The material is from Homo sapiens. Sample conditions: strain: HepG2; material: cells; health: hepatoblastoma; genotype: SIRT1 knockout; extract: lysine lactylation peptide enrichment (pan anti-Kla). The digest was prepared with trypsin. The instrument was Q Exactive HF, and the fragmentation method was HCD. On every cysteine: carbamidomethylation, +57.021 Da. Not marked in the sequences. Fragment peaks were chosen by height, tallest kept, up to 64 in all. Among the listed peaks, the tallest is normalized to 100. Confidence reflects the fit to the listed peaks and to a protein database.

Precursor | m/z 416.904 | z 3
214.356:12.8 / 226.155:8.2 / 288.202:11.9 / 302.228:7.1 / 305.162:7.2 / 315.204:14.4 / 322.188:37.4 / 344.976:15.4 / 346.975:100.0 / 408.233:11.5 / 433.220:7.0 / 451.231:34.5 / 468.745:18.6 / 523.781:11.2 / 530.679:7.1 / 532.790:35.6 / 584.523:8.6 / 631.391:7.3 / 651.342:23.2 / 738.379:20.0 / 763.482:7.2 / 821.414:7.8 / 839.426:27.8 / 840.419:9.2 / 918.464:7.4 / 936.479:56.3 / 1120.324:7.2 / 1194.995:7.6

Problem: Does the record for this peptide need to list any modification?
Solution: Yes, the peptide carries lactylation on K7.

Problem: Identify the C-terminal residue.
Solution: That is arginine (R).

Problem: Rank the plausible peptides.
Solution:
1) AIKPTSK(lac)EFR | 90%

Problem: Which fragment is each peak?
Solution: 322.188: y2 +FR | 451.231: y3 +E | 651.342: y4 +K(lac) | 738.379: y5 +S | 839.426: y6 +T | 936.479: y7 +P | 468.745: y7++ | 532.790: y8++ +K | 305.162: y2-NH3 | 433.220: y3-H2O | 821.414: y6-H2O | 918.464: y7-H2O | 523.781: y8-H2O++ | 226.155: int. KP

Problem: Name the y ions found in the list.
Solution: y2, y3, y4, y5, y6, y7 and y8.

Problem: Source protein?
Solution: Death-inducer obliterator 1 (DIDO1, Q9BTC0), residues 15 to 24.